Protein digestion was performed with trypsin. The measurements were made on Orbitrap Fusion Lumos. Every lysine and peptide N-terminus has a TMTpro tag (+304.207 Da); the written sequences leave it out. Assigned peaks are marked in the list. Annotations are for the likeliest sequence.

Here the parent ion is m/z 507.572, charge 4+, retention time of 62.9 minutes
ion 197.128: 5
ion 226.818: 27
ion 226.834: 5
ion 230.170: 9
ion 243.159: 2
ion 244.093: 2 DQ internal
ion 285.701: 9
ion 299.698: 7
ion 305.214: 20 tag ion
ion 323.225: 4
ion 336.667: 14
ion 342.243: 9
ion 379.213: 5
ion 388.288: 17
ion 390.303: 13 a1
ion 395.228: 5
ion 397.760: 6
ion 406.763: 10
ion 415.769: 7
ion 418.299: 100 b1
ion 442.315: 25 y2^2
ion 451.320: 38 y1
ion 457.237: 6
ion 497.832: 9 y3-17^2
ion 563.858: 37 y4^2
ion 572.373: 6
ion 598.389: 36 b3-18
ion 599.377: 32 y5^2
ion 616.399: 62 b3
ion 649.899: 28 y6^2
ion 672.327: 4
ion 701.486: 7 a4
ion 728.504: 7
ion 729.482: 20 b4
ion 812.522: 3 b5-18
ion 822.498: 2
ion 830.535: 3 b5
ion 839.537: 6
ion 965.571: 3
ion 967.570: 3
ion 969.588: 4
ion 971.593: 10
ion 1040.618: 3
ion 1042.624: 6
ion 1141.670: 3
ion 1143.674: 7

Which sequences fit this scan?
LPTLTADQKK [0.99]

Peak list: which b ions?
b1, b3, b4 and b5.

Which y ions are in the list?
y1, y2, y4, y5 and y6.

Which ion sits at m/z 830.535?
m/z 830.535 is assigned as b5, that is, the first 5 residues (LPTLT), charge 1+.